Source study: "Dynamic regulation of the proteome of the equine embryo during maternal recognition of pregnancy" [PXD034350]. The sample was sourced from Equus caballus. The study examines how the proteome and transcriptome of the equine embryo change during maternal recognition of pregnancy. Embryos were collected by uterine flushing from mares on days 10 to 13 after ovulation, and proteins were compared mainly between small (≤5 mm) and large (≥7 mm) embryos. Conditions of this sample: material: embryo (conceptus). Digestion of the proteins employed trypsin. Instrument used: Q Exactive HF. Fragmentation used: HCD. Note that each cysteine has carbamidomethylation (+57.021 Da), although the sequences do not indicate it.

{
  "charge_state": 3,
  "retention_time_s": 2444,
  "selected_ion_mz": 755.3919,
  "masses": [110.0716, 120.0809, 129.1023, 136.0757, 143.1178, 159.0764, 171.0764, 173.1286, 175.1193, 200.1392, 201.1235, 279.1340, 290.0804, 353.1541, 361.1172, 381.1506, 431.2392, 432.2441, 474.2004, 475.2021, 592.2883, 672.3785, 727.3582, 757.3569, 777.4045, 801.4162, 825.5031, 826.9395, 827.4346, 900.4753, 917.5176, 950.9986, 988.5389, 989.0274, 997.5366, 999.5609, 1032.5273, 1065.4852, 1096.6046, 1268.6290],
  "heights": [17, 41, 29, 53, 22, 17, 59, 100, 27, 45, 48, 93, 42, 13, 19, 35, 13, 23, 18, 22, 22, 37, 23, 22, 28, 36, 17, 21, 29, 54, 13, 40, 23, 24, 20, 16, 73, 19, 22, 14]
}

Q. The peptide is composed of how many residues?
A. It has 21 residues.

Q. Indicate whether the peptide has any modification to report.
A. Negative.

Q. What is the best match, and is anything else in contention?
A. TVYTFVGRPEDVVEGALNAAR
Assignment confidence: 99%

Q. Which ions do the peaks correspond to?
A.
  120.08 F immonium
  136.08 Y immonium
  173.13 a_2
  175.12 y_1
  201.12 b_2
  431.24 y_4
  672.38 y_7
  777.40 y_15++
  801.42 y_8
  826.94 y_16++
  827.43 y_16++ isotope
  951.00 y_18++
  999.56 y_10
  1032.53 y_19++

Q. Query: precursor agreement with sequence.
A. Referenced to the computed m/z of 755.3938, the error is -2.6 ppm.

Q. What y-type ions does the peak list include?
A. y1, y4, y7, y8, y10, y15, y16, y18 and y19.